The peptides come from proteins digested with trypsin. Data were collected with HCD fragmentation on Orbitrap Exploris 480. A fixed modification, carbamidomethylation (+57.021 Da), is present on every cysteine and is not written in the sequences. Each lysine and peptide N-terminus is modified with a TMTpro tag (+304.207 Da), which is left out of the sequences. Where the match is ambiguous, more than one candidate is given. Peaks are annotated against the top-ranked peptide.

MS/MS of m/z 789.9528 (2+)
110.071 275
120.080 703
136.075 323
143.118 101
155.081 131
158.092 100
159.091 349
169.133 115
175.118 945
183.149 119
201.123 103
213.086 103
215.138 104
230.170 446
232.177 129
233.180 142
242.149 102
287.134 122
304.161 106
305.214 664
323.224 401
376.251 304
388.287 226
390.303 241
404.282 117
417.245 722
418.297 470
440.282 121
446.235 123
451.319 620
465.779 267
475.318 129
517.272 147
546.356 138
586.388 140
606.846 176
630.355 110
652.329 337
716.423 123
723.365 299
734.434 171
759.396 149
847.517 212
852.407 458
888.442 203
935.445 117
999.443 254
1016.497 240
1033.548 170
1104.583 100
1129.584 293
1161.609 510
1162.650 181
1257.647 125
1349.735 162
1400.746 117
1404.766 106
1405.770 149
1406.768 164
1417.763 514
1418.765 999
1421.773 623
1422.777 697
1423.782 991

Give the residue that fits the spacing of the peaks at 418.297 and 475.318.
The residue mass of glycine (G) is 57.021, which matches the gap of 57.021.

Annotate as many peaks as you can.
175.118 y1 +R, 304.161 y2 +E, 417.245 y3 +I, 1033.548 y9, 517.272 y9(2+), 1104.583 y10 +A, 1161.609 y11 +G, 418.297 b1 +I, 475.318 b2 +G, 546.356 b3 +A, 734.434 b5 +ST, 847.517 b6 +L, 1162.650 b9 +LSD, 158.092 y1-NH3, 287.134 y2-NH3, 716.423 b5-H2O, 390.303 a1, 305.214 whole tag

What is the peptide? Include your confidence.
1. IGASTLLSDIER	99%

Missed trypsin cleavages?
It has none.